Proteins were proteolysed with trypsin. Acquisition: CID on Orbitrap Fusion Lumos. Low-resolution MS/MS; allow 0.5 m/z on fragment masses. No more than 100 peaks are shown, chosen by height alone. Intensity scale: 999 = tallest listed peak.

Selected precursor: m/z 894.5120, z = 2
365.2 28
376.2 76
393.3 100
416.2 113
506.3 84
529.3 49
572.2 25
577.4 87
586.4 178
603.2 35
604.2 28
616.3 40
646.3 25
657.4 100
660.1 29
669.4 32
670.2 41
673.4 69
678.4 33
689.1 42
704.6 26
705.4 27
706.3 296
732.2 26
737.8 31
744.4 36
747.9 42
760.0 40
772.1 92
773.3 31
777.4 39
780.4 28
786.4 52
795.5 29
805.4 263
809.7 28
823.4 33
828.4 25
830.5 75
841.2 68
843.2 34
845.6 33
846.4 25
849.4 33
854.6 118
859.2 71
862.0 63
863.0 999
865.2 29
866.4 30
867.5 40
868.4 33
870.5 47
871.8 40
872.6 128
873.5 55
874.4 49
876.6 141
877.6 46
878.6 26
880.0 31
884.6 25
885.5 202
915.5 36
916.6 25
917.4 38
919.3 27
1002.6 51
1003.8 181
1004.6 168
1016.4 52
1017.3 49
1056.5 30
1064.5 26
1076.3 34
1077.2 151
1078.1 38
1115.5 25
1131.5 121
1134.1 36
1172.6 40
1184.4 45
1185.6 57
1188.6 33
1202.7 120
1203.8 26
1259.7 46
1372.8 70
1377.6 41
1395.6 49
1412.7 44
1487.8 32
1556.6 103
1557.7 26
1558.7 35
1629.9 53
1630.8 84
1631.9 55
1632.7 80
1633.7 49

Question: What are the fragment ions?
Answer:
376.2: y1
416.2: b2
529.3: b3
586.4: y3
616.3: b4
657.4: y4
673.4: b5
786.4: y5
885.5: prec-18(2+)
915.5: y6
916.6: y6 isotope
1002.6: b8
1115.5: y8
1131.5: b9
1172.6: y9
1202.7: b10
1203.8: b10 isotope
1259.7: y10
1372.8: y11
1412.7: b12
1487.8: y12

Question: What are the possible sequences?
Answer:
  (tmt)-ADLSGVTEEAPLK(tmt) (prob. 99%)

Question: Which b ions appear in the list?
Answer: b2, b3, b4, b5, b8, b9, b10 and b12.